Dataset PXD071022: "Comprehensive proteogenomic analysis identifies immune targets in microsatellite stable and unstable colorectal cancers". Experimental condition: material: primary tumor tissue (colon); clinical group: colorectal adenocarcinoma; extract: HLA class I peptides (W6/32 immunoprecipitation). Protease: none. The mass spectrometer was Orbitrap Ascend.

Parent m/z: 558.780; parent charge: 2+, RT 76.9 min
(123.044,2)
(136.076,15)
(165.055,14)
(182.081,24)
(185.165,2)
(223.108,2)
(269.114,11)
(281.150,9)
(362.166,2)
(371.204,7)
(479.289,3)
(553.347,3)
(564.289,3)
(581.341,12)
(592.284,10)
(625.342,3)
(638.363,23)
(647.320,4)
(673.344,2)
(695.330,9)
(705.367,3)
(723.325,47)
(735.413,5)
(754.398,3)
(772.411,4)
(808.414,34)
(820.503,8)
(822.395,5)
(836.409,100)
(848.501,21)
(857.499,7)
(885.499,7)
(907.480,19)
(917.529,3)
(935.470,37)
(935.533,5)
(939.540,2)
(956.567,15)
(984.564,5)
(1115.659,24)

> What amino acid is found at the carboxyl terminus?
The residue is tyrosine (Y).

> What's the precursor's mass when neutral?
Result 1115.545 Da; calc: (m/z − 1.00728) × 2.

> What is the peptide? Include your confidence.
1. SRNAYMLVY, 99%

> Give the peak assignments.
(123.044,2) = n/a
(136.076,15) = Imm-Y
(165.055,14) = n/a
(182.081,24) = y1
(185.165,2) = n/a
(223.108,2) = n/a
(269.114,11) = n/a
(281.150,9) = y2
(362.166,2) = b6++
(371.204,7) = n/a
(479.289,3) = n/a
(553.347,3) = n/a
(564.289,3) = a5
(581.341,12) = n/a
(592.284,10) = b5
(625.342,3) = n/a
(638.363,23) = n/a
(647.320,4) = n/a
(673.344,2) = n/a
(695.330,9) = a6
(705.367,3) = n/a
(723.325,47) = b6
(735.413,5) = n/a
(754.398,3) = n/a
(772.411,4) = n/a
(808.414,34) = a7
(820.503,8) = n/a
(822.395,5) = n/a
(836.409,100) = b7
(848.501,21) = n/a
(857.499,7) = n/a
(885.499,7) = n/a
(907.480,19) = a8
(917.529,3) = n/a
(935.470,37) = b8
(935.533,5) = n/a
(939.540,2) = n/a
(956.567,15) = n/a
(984.564,5) = n/a
(1115.659,24) = n/a
Apparently also in the isolation window: RVDPIGPLSY, charge 2, m/z 558.81; its peaks: y2 269.114, b3 371.204, b5 581.341, b6 638.363, b7 735.413, b8 848.501, b9 935.533